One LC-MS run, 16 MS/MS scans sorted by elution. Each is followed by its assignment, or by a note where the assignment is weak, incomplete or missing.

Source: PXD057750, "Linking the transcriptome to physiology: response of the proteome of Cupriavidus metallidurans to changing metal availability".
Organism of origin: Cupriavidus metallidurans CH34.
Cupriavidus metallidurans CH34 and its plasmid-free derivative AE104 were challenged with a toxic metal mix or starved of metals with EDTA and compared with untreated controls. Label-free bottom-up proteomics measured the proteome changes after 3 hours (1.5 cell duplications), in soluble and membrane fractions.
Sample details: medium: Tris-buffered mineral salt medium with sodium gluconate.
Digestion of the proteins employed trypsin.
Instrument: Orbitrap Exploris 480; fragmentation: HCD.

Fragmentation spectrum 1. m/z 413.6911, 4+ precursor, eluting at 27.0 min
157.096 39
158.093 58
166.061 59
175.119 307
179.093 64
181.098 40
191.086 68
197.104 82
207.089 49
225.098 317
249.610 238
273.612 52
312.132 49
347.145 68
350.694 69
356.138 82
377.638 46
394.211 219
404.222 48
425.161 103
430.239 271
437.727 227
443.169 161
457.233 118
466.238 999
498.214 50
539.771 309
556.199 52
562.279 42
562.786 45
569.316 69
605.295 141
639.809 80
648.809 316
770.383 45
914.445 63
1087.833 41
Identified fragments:
175.119	y1 +R
430.239	y4 +PSA
350.694	y6++ +NR
394.211	y7++ +S
437.727	y8++ +S
466.238	y9++ +G
539.771	y10++ +F
605.295	y11++ +M
648.809	y12++ +S
356.138	b3 +MSH
443.169	b4 +S
158.093	y1-NH3
569.316	y5-NH3
770.383	y7-NH3
914.445	y9-NH3
457.233	y9-H2O++
425.161	b4-H2O
556.199	b5-H2O
191.086	a2
197.104	SH-CO internal
207.089	SH-H2O internal
225.098	SH internal
312.132	SHS internal
ID: MSHSMFGSSNRPSAR
Match confidence: firm, 99%
Formula: C66H106N24O22S2
Calculated mass: 1650.7355 Da
Neutral mass: 1650.735 Da
Peptide ends: one end was not made by the enzyme

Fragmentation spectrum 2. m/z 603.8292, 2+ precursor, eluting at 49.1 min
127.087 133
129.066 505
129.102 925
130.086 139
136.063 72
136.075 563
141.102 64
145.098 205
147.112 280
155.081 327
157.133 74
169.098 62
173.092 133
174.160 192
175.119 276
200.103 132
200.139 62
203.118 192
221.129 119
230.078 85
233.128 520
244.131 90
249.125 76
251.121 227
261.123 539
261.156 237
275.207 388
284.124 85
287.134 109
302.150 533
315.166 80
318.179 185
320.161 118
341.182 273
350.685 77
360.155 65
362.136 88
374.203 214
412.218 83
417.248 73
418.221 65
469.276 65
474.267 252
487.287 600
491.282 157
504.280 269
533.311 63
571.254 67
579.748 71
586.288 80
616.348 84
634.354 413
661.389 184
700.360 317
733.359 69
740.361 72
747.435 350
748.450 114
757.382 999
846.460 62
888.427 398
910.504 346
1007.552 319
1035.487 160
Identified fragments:
147.112	y1 +K
275.207	y2 +K
487.287	y4 +PD
634.354	y5 +F
747.435	y6 +I
910.504	y7 +Y
1007.552	y8 +P
504.280	y8++
129.066	b2 +GA
200.103	b3 +A
129.102	y1-H2O
130.086	y1-NH3
469.276	y4-H2O
616.348	y5-H2O
341.182	PDK internal
360.155	FPD internal
733.359	PYIFPD internal
136.075	Imm-Y
ID: GAAPYIFPDKK
Match confidence: firm, 99%
Formula: C58H87N13O15
Calculated mass: 1205.6445 Da
Neutral mass: 1205.644 Da
Peptide ends: one end was not made by the enzyme

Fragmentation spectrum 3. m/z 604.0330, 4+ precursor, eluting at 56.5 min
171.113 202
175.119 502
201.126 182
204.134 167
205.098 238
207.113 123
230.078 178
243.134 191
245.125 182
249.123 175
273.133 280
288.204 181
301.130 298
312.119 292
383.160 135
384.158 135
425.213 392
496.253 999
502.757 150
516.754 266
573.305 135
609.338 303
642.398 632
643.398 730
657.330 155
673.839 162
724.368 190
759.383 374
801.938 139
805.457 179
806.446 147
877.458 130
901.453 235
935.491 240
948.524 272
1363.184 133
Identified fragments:
175.119	y1 +R
425.213	y3 +YS
496.253	y4 +A
609.338	y5 +I
724.368	y6 +D
301.130	b2 +HY
657.330	b6
516.754	b9++ +HTH
573.305	b10++ +L
245.125	y2-NH3
273.133	a2
ID: HYGVSLHTHLAEN(+0.98)DNDIAYSR
Match confidence: tentative, 50%
Other candidates: HYGVSLHTHLAENDN(+0.98)DIAYSR - tentative, 40%
Neutral mass: 2412.103 Da

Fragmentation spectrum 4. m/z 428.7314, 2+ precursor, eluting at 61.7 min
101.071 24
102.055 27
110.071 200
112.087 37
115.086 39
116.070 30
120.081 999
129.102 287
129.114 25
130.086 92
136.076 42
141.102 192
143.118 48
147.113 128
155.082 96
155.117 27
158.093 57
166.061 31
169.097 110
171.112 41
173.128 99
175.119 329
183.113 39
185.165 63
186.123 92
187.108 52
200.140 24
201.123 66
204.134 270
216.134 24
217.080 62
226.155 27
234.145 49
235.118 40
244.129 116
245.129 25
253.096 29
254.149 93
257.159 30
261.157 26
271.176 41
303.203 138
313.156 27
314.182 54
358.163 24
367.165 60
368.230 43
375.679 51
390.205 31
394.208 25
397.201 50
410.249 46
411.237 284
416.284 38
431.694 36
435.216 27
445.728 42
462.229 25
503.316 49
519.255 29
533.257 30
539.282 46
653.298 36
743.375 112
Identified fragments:
147.113	y1 +K
234.145	y2 +S
539.282	y5 +GTF
743.375	y7 +GF
171.112	b2 +IG
129.102	y1-H2O
130.086	y1-NH3
216.134	y2-H2O
143.118	a2
120.081	Imm-F
ID: IGFGTFSK
Match confidence: fair, 80%
Neutral mass: 855.448 Da

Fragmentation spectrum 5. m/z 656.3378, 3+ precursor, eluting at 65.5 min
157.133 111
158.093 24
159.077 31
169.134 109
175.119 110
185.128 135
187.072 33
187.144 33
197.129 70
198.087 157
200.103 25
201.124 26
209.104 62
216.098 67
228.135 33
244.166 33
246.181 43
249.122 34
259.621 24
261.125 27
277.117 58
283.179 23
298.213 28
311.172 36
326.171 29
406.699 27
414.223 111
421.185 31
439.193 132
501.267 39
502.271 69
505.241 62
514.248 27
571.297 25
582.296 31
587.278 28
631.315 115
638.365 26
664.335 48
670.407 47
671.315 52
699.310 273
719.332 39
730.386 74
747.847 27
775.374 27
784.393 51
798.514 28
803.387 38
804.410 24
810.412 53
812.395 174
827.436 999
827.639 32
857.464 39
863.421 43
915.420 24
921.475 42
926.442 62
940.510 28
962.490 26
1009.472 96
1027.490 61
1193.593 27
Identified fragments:
175.119	y1 +R
502.271	y4 +QQA
631.315	y5 +E
730.386	y6 +V
827.436	y7 +P
414.223	y7++
940.510	y8 +I
209.104	b2 +HA
439.193	b4 +ET
699.310	b6 +PY
812.395	b7 +I
406.699	b7++
926.442	b8 +N
1027.490	b9 +T
514.248	b9++
158.093	y1-NH3
810.412	y7-NH3
421.185	b4-H2O
259.621	b5-H2O++
1009.472	b9-H2O
505.241	b9-H2O++
671.315	a6
169.134	PV-CO internal
197.129	PV internal
198.087	NT-H2O internal
200.103	QA internal
216.098	NT internal
228.135	IN internal
261.125	PY internal
326.171	PVE internal
ID: HAETPYINTIPVEQQAR
Match confidence: firm, 99%
Formula: C86H135N25O28
Calculated mass: 1965.9908 Da
Neutral mass: 1965.992 Da
Peptide ends: one end was not made by the enzyme

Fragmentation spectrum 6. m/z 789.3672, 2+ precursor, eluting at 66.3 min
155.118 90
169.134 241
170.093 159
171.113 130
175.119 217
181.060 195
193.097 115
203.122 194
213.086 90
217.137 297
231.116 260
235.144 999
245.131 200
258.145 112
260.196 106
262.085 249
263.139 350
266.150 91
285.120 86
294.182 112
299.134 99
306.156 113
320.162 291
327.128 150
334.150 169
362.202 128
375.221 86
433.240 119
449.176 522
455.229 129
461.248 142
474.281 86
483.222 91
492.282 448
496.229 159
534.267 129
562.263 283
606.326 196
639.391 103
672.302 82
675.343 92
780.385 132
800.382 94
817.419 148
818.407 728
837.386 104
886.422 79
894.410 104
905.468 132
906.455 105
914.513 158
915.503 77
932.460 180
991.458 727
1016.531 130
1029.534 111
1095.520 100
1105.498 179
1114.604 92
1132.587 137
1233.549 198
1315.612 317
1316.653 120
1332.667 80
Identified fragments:
294.182	y2 +FK
492.282	y4 +PT
606.326	y5 +N
818.407	y7 +PN(+0.98)
932.460	y8 +N
1095.520	y9 +Y
1315.612	y11 +GY
263.139	b2 +YV
320.162	b3 +G
483.222	b4 +Y
245.131	b2-H2O
235.144	a2
455.229	a4
327.128	NPN(+0.98) internal
672.302	PN(+0.98)NPTF internal
ID: YVGYYNPN(+0.98)NPTFK
Match confidence: good, 85%
Other candidates: YVGYYN(+0.98)PNNPTFK - speculative, 10%
The peaks do not settle the modification site.
Formula: C75H100N16O22
Calculated mass: 1576.7198 Da
Neutral mass: 1576.720 Da

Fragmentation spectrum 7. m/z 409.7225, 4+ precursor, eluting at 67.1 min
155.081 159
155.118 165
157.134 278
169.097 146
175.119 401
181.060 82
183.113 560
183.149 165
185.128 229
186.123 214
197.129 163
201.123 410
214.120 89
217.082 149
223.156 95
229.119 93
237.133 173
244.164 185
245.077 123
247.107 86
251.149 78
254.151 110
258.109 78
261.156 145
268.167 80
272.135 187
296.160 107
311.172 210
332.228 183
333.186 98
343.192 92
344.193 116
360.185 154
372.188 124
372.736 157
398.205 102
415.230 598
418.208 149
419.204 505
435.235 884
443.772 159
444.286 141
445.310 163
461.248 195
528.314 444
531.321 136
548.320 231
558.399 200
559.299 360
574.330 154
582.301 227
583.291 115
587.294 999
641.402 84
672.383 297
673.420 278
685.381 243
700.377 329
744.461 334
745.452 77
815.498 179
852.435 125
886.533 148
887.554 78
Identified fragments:
175.119	y1 +R
435.235	y3 +PY
548.320	y4 +I
685.381	y5 +H
343.192	y5++
582.301	y9++
574.330	b5
852.435	b7 +FM
418.208	y3-NH3
169.097	b2-H2O
ID: VSTK(+57.02)TFMVHIPYR
Match confidence: tentative, 45%
Other candidates: (+57.02)-VSTKTFMVHIPYR - speculative, 25%
The peaks do not settle the modification site.
Neutral mass: 1634.861 Da

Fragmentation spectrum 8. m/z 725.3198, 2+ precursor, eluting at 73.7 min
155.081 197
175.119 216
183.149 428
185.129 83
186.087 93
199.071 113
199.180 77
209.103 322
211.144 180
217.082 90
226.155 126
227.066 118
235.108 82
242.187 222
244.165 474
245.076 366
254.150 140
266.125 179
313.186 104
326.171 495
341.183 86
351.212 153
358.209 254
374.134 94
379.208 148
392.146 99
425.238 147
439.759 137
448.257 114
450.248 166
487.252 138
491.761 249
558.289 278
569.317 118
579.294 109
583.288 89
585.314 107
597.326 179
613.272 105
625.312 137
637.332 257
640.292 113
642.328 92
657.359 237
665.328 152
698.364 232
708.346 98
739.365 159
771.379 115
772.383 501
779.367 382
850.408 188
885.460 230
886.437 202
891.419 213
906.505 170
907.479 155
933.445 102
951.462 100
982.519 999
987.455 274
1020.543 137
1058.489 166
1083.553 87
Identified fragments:
448.257	y4
585.314	y5 +H
771.379	y7 +EG
987.455	y9 +TD
1058.489	y10 +A
245.076	b2 +ED
392.146	b3 +F
242.187	y2-H2O
625.312	y6-NH3
227.066	b2-H2O
374.134	b3-H2O
217.082	a2
ID: EDFATDEGHGMLK
Match confidence: good, 90%
Formula: C61H92N16O23S
Calculated mass: 1448.6242 Da
Neutral mass: 1448.625 Da
Peptide ends: one end was not made by the enzyme

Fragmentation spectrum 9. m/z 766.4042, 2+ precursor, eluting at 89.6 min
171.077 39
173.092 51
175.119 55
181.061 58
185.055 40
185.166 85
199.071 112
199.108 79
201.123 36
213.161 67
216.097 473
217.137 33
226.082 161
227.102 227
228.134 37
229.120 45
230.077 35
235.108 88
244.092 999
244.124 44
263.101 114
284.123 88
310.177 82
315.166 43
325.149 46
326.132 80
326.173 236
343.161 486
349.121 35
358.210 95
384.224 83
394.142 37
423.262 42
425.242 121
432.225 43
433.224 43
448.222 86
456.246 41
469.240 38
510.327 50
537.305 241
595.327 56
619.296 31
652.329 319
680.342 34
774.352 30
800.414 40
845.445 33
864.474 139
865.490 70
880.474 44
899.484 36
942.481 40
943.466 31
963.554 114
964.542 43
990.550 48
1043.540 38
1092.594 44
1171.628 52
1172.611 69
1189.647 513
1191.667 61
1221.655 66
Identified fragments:
310.177	y2 +YK
423.262	y3 +L
537.305	y4 +N
652.329	y5 +N(+0.98)
864.474	y7 +VL
963.554	y8 +V
1092.594	y9 +E
1189.647	y10 +P
595.327	y10++
244.092	b2 +NE
343.161	b3 +V
880.474	b8
1171.628	y10-H2O
1172.611	y10-NH3
226.082	b2-H2O
325.149	b3-H2O
326.132	b3-NH3
216.097	a2
315.166	a3
185.166	VL-CO internal
199.108	PE-CO internal
201.123	EV-CO internal
213.161	VL internal
227.102	PE internal
228.134	NL internal
229.120	EV internal
230.077	N(+0.98)N internal
326.173	EVP internal
425.242	VPEV internal
456.246	LN(+0.98)NL internal
ID: NEVPEVVLN(+0.98)NLYK
Match confidence: good, 95%
Formula: C69H110N16O23
Calculated mass: 1530.7930 Da
Neutral mass: 1530.794 Da

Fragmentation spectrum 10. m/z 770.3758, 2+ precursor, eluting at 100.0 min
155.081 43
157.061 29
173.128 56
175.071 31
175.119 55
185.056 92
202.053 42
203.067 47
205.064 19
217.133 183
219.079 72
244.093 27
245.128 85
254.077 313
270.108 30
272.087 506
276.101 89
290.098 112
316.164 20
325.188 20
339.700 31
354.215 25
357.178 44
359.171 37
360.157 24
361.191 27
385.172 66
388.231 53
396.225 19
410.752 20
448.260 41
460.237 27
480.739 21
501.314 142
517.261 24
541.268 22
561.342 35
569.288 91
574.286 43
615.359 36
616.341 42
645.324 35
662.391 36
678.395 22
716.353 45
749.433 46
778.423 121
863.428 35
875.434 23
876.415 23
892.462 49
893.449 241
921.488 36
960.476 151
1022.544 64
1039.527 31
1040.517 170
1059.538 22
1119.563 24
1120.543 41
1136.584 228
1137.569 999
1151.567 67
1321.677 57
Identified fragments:
175.119	y1 +R
388.231	y4 +GGV
501.314	y5 +L
615.359	y6 +N
778.423	y7 +Y
893.449	y8 +N(+0.98)
1040.517	y9 +F
1137.569	y10 +P
569.288	y10++
203.067	b2 +DS
290.098	b3 +S
876.415	y8-NH3
1120.543	y10-NH3
185.056	b2-H2O
272.087	b3-H2O
385.172	b4-H2O
175.071	a2
217.133	PF-CO internal
245.128	PF internal
360.157	PFN(+0.98) internal
ID: DSSIPFN(+0.98)YNLGGVR
Match confidence: good, 95%
Formula: C68H102N18O23
Calculated mass: 1538.7365 Da
Neutral mass: 1538.737 Da

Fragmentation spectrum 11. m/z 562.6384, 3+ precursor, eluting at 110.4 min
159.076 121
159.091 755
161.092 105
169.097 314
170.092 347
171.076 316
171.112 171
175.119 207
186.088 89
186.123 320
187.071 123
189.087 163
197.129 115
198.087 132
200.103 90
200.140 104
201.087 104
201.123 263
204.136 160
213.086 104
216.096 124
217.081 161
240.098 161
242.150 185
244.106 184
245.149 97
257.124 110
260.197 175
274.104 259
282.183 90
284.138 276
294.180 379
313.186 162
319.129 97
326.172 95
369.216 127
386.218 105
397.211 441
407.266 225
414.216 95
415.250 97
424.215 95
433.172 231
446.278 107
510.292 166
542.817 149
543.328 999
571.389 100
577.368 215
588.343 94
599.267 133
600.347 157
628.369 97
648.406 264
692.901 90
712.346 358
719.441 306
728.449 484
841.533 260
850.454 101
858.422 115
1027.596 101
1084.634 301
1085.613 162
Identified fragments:
260.197	y2 +LK
446.278	y3 +W
543.328	y4 +P
728.449	y5 +K(+57.02)
841.533	y6 +I
1027.596	y7 +W
1084.634	y8 +G
542.817	y8++
216.096	b3 +GGT
198.087	b3-H2O
274.104	SEG internal
414.216	GLGW internal
159.091	Imm-W
ID: GGTSEGLGWIK(+57.02)PWLK
Match confidence: fair, 75%
Neutral mass: 1684.893 Da

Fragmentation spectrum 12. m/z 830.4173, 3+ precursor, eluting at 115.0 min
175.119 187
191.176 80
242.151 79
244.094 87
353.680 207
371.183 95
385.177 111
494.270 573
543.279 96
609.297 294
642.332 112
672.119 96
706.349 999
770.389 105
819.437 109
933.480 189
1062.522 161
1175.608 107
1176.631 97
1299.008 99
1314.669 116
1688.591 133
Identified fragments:
175.119	y1 +R
494.270	y4 +ATF
609.297	y5 +N(+0.98)
706.349	y6 +P
353.680	y6++
819.437	y7 +L
933.480	y8 +N
1062.522	y9 +E
1175.608	y10 +L
242.151	IQ internal
244.094	EN internal
ID: AKDDVIQMQGEVLENLPN(+0.98)ATFR
Match confidence: good, 90%
Formula: C107H173N29O37S
Calculated mass: 2488.2268 Da
Neutral mass: 2488.230 Da

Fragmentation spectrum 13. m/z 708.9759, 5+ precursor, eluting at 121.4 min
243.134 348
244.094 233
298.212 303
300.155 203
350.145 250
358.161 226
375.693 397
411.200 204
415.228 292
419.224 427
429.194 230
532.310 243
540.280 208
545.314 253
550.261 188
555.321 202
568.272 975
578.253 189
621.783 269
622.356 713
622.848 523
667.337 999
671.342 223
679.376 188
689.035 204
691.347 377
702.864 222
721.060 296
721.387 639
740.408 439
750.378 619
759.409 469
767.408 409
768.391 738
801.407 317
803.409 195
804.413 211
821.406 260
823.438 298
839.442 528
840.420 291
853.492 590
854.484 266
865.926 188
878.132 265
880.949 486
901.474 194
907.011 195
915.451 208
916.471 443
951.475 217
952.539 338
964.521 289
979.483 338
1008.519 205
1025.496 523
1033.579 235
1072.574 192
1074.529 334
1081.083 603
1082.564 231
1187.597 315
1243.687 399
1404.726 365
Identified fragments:
419.224	y5
532.310	y6 +L
740.408	y8 +AH
853.492	y9 +I
952.539	y10 +V
545.314	y11++ +H
1243.687	y13 +PG
622.356	y13++
415.228	y13+++
679.376	y14++ +N
1081.083	y21++
721.060	y21+++
901.474	y26+++
568.272	b6
667.337	b7 +V
768.391	b8 +T
839.442	b9 +A
1025.496	b11 +AD
979.483	b19++
1072.574	y11-NH3
550.261	b6-H2O
750.378	b8-H2O
375.693	b8-H2O++
821.406	b9-H2O
540.280	a6
243.134	IE internal
244.094	GEG internal
300.155	ADI internal
350.145	PHD internal
358.161	DIE internal
691.347	PHDVEI internal
ID: KD(-18.01)GEGVVTAADIELPHDVEIINPGHVIAHLSAGGK
Match confidence: speculative, 25%
Other candidates: KDGE(-18.01)GVVTAADIELPHDVEIINPGHVIAHLSAGGK - speculative, 15%
The peaks do not settle the modification site.
Neutral mass: 3539.843 Da

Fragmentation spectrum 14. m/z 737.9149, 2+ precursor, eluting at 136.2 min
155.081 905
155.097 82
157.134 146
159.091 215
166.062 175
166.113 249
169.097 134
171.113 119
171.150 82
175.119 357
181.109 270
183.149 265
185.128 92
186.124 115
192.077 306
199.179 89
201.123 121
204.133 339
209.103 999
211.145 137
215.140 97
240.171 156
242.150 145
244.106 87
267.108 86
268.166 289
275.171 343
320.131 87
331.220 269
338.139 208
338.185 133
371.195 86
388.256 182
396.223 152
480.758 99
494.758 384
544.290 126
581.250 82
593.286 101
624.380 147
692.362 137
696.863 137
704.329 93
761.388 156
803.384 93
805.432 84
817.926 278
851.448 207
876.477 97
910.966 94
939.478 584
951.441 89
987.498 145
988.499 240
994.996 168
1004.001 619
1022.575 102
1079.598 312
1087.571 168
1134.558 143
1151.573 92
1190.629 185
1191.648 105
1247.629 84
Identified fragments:
204.133	y2 +GK
275.171	y3 +A
388.256	y4 +I
624.380	y6 +HV
1022.575	y10
1079.598	y11 +G
155.081	b2 +PG
268.166	b3 +I
396.223	b4 +Q
851.448	b9
988.499	b10 +H
494.758	b10++
1087.571	b11 +V
544.290	b11++
186.124	y2-H2O
1190.629	y12-NH3
240.171	a3
242.150	IAG internal
ID: PGIQGGPLMHVIAGK
Match confidence: firm, 99%
Formula: C66H111N19O17S
Calculated mass: 1473.8126 Da
Neutral mass: 1473.815 Da
Peptide ends: one end was not made by the enzyme

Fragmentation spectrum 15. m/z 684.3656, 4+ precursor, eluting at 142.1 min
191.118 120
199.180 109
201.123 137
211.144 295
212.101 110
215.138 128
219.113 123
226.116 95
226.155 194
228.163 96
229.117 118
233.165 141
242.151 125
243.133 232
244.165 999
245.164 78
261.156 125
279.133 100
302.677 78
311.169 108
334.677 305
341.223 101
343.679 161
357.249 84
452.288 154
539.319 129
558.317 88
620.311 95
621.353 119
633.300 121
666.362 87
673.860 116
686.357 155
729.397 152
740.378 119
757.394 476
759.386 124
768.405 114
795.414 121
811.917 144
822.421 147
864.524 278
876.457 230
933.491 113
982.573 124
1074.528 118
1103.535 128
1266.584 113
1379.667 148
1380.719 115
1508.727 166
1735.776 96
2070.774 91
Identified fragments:
244.165	y2 +PK
357.249	y3 +L
864.524	y8
673.860	y12++
811.917	y14++ +YL
876.457	y15++ +E
211.144	b2 +PL
452.288	b4 +IQ
539.319	b5 +S
686.357	b6 +M(+15.99)
757.394	b7 +A
226.155	y2-H2O
740.378	b7-NH3
729.397	a7
ID: PLIQSM(+15.99)AIIEYLDETHPEPALLPK
Match confidence: good, 90%
Formula: C125H200N28O38S
Calculated mass: 2733.4299 Da
Neutral mass: 2733.433 Da

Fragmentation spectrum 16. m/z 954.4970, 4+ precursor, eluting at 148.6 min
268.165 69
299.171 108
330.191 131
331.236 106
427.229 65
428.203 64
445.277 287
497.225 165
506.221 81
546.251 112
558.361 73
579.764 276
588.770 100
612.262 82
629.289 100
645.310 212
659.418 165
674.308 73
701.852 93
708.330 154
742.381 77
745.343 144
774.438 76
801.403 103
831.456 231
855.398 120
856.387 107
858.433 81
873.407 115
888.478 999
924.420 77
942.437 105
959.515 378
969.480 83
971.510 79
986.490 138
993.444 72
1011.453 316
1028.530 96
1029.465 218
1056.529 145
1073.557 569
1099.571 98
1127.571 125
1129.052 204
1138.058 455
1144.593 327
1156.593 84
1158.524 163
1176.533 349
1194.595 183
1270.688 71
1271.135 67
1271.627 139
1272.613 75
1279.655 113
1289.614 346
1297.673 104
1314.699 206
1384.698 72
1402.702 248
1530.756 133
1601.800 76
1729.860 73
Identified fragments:
331.236	y3 +AIK
445.277	y4 +N
558.361	y5 +I
774.438	y7 +DT
831.456	y8 +G
888.478	y9 +G
959.515	y10 +A
1073.557	y11 +N
1144.593	y12 +A
1314.699	y14 +GL
1127.571	y33+++
1156.593	y34+++ +S
708.330	b7
855.398	b8 +F
428.203	b8++
942.437	b9 +S
1029.465	b10 +S
1176.533	b11 +F
588.770	b11++
1289.614	b12 +L
645.310	b12++
1402.702	b13 +L
701.852	b13++
1530.756	b14 +Q
1601.800	b15 +A
801.403	b15++
1729.860	b16 +Q
1138.058	b21++
1194.595	b22++ +I
1279.655	b24++ +LG
1056.529	y11-NH3
1297.673	y14-NH3
330.191	b3-H2O
924.420	b9-H2O
1011.453	b10-H2O
1158.524	b11-H2O
579.764	b11-H2O++
1384.698	b13-H2O
1129.052	b21-H2O++
1271.135	b24-NH3++
299.171	LAN internal
1271.627	b24-NH3++ isotope
ID: HPLSASDFSSFLLQAQSSK(+57.02)ADILGLANAGGDTINAIK
Match confidence: fair, 65%
Neutral mass: 3813.959 Da